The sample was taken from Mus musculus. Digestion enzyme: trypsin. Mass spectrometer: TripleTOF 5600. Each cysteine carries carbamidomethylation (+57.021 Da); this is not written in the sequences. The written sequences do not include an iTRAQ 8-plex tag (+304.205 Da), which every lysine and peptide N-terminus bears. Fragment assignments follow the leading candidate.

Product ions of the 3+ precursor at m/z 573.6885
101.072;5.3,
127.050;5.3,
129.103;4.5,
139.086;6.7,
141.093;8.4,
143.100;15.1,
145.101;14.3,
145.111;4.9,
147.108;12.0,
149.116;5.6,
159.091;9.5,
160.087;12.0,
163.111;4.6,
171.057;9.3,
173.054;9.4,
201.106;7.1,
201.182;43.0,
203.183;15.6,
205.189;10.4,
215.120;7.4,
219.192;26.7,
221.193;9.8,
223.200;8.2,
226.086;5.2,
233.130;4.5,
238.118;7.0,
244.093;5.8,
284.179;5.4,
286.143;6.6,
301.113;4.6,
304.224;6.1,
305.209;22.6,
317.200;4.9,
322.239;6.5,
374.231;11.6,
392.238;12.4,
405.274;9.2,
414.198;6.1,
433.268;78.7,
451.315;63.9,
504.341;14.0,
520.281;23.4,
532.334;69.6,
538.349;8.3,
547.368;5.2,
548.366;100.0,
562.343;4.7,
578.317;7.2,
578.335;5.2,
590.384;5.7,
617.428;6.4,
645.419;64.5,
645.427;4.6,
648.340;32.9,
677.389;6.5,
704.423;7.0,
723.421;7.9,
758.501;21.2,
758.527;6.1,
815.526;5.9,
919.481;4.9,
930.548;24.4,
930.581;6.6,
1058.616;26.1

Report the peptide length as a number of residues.
10 residues long.

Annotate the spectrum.
- y1, 451.315
- y2, 548.366
- b1, 433.268
- b2, 532.334
- b3, 645.419
- b4, 758.501
- b5, 815.526
- b6, 930.548
- b7, 1058.616
- a1, 405.274
- a2, 504.341
- a3, 617.428
- int GD, 173.054
- int DQ, 244.093
- int GDQ, 301.113
- int LGDQ, 414.198
- immonium Q, 101.072
- cleaved tag, 305.209

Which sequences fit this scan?
QVLLGDQIPK - 99%

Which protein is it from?
Proteasome subunit beta type-6 (Psmb6, Q60692), residues 220 to 229.